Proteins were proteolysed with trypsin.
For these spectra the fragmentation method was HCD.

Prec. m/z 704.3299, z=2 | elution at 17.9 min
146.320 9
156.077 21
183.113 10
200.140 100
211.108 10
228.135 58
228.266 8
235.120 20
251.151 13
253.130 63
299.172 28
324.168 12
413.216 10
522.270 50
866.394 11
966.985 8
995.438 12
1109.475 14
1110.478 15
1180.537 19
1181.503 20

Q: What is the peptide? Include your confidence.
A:
#1 NLANEENTPTAPH (0.99)

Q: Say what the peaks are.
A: 156.077 (y1), 253.130 (y2), 324.168 (y3), 522.270 (y5), 866.394 (y8), 995.438 (y9), 1180.537 (y11), 228.135 (b2), 299.172 (b3), 413.216 (b4), 235.120 (y2-18), 211.108 (b2-17), 200.140 (a2)

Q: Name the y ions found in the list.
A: y1, y2, y3, y5, y8, y9 and y11.